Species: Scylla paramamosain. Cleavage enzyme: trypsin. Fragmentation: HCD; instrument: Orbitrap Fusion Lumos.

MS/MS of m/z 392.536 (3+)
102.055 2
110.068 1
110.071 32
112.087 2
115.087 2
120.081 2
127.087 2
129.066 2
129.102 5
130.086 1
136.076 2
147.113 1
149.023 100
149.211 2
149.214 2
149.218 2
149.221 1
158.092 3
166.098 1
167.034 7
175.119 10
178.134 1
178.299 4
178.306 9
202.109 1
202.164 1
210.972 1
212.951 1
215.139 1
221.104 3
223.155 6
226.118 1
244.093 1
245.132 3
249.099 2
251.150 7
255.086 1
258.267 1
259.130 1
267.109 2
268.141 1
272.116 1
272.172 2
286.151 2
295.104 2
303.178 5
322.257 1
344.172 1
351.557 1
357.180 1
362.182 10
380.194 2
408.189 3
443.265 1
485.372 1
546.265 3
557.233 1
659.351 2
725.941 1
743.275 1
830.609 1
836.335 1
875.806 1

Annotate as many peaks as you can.
ion	m/z
y1+	175.119
y2+	303.178
y4+	546.265
y5+	659.351
b2+	251.150
b3+	380.194
b4++	259.130
y1-NH3+	158.092
y2-NH3+	286.151
b3-H2O+	362.182
a2+	223.155
int. LNE	357.180
imm. E	102.055
imm. H	110.071
imm. R-NH3	112.087

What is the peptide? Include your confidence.
HLEHLNEQR (99%)